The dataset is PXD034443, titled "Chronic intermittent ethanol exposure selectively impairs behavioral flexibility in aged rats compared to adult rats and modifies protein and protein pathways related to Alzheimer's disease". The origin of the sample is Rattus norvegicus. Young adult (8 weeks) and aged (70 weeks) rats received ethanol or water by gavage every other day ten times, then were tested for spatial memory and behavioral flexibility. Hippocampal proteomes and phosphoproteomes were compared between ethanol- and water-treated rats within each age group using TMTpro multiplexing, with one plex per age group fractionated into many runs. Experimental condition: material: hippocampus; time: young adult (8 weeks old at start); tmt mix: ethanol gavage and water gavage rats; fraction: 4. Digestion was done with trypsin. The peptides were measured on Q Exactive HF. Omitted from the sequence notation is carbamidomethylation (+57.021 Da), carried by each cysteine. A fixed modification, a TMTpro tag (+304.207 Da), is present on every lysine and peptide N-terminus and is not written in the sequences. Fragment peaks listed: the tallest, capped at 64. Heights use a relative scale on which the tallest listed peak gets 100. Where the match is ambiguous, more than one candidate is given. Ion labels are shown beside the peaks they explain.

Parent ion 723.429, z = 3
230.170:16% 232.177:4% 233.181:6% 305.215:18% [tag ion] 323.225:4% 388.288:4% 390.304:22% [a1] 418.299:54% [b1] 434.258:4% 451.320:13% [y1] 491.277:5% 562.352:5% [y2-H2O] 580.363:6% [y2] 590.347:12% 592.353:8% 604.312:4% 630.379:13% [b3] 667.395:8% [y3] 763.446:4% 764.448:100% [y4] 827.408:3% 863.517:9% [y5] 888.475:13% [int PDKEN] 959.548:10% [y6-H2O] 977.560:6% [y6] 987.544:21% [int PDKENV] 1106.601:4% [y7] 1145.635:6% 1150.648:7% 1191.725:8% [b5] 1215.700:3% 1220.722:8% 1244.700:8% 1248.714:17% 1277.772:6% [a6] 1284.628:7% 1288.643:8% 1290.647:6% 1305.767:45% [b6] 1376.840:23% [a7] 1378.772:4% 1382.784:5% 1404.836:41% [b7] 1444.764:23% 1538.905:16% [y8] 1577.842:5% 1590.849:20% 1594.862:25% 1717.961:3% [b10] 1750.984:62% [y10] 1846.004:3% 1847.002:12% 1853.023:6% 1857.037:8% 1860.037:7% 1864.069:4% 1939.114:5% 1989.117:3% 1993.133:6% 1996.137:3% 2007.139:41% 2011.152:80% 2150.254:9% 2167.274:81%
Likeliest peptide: IPDKENVPSEK, 99%
Monoisotopic mass: 2167.2670 Da
Matched intensity: 51%
Cleavages seen: 9 of 10
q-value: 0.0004
Taxon: Rattus norvegicus
Precursor neutral mass: 2167.265 Da